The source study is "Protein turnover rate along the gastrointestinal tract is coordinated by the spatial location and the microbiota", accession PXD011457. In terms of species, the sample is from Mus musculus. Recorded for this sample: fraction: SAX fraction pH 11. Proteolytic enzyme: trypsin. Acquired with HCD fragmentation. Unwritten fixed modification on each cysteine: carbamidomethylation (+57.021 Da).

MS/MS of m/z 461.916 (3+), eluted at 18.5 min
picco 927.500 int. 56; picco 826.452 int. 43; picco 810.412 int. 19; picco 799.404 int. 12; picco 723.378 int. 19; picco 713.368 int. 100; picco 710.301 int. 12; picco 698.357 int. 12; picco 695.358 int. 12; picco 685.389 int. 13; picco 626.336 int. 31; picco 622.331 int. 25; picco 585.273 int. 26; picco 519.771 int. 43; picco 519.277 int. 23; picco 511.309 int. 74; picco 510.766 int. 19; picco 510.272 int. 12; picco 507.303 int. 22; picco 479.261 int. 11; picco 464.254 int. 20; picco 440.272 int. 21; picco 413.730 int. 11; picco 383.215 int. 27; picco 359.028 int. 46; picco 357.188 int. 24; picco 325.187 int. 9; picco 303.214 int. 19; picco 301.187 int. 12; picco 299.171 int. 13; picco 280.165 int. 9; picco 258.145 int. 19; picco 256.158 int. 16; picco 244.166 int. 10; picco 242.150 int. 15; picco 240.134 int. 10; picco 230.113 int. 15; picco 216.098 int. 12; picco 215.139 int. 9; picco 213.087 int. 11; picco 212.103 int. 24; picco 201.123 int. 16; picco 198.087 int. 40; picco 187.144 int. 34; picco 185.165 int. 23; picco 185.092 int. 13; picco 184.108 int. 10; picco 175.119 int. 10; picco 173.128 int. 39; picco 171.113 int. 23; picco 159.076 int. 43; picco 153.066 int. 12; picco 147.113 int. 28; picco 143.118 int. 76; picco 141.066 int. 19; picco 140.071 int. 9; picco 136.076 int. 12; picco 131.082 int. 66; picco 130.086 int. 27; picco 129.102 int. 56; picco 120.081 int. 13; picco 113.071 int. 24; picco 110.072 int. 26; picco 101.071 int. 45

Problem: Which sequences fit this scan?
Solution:
* ASGLQTLSDAHRK: confident

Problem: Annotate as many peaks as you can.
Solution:
147.113: y1
303.214: y2
440.272: y3
511.309: y4
256.158: y4 2+
626.336: y5
713.368: y6
357.188: y6 2+
826.452: y7
413.730: y7 2+
927.500: y8
464.254: y8 2+
159.076: b2
216.098: b3
129.102: y1-H2O
130.086: y1-NH3
695.358: y6-H2O
519.277: y9-H2O 2+
519.771: y9-NH3 2+
141.066: b2-H2O
198.087: b3-H2O
131.082: a2
143.118: int GL-CO
171.113: int GL
173.128: int LS-CO
187.144: int TL-CO
201.123: int LS
212.103: int QT-H2O
215.139: int TL
230.113: int QT
240.134: int SGL-H2O
242.150: int LQ
258.145: int SGL
299.171: int GLQ
101.071: immonium Q
110.072: immonium H

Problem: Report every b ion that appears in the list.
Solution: b2 and b3.

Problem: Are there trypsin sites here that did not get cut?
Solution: Number missed: 1, directly after R12.

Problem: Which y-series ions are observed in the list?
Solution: y1, y2, y3, y4, y5, y6, y7 and y8.

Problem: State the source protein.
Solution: Lactase/phlorizin hydrolase (Lct, F8VPT3), residues 191 to 203.